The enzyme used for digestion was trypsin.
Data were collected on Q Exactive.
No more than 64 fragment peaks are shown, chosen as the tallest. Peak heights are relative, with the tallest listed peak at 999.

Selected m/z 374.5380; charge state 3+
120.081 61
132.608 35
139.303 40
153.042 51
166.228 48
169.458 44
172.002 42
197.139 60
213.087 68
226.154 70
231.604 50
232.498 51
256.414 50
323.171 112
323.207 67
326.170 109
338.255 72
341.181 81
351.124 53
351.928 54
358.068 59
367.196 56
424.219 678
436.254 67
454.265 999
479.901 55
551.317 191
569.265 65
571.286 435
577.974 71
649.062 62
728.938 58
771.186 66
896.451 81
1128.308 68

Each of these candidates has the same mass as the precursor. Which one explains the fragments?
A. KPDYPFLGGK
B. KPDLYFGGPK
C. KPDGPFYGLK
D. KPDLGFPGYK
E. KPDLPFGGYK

Choose E, KPDLPFGGYK. Totals of matched b and y ions: 3 for A, 4 for B, 3 for C, 5 for D and 8 for E.

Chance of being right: 99%
Identified fragments:
367.20 → y3
424.22 → y4
571.29 → y5
896.45 → y8
226.15 → b2
341.18 → b3
454.27 → b4
551.32 → b5
323.17 → b3-H2O
436.25 → b4-H2O
213.09 → internal-PD
326.17 → internal-PDL
120.08 → imm. F